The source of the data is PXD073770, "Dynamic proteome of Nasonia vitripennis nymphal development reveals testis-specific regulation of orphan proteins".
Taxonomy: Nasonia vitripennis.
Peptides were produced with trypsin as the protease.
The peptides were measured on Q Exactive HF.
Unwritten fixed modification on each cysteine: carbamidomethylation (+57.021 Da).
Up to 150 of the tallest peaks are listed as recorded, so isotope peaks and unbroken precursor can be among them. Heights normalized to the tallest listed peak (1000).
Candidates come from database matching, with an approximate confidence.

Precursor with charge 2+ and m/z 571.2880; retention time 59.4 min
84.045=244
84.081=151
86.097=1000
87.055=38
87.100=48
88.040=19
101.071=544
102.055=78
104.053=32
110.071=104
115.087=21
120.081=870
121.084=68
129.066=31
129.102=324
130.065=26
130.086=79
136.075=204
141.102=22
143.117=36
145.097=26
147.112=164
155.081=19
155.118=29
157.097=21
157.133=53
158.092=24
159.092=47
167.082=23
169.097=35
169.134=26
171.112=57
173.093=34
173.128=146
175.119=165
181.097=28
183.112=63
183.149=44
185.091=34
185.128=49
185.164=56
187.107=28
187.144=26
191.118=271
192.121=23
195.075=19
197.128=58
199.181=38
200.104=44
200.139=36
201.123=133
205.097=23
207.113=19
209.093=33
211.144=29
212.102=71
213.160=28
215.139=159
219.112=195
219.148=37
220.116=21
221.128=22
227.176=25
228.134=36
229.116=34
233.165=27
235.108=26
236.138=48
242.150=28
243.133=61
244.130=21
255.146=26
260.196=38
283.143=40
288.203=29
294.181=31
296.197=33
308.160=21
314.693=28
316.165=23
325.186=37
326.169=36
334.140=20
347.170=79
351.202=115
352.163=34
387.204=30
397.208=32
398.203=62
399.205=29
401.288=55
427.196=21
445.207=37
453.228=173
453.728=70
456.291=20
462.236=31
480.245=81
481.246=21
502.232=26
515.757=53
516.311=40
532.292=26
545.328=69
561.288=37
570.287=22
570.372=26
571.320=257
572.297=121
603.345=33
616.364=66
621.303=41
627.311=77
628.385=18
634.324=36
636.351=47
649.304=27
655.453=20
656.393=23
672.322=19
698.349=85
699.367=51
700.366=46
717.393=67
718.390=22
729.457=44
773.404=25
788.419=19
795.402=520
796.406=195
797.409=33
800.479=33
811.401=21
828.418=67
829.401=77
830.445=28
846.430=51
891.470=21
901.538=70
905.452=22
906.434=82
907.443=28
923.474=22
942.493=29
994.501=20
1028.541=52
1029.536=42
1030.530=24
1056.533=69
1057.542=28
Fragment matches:
147.112,y1
294.181,y2
351.202,y3
480.245,y4
627.311,y5
698.349,y6
795.402,y7
398.203,y7^2
462.236,y8^2
994.501,y9
219.112,b2
347.170,b3
129.102,y1-H2O
130.086,y1-NH3
905.452,y8-H2O
906.434,y8-NH3
453.228,y8-H2O^2
427.196,b4-NH3
191.118,a2
316.165,int PAF
334.140,int FEG
445.207,int PAFE
502.232,int PAFEG
84.045,immonium E-H2O
84.081,immonium K-NH3
101.071,immonium Q
102.055,immonium E
120.081,immonium F
121.084,immonium F 13C
192.121,a2 13C
220.116,b2 13C
453.728,y8-H2O^2 13C
481.246,y4 13C
796.406,y7 13C
797.409,y7 13C2
907.443,y8-NH3 13C
Likeliest peptide: FAQPAFEGFK, probability 99%
Modifications: none; Explained intensity: 45%; Bond coverage: 9 of 9; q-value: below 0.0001; From protein: U5 small nuclear ribonucleoprotein 200 kDa helicase (100115700, A0A7M7G4R7); Protein positions: 460-469; Organism: Nasonia vitripennis; Neutral mass: 1140.561 Da; Order not fixed by the main ion series: none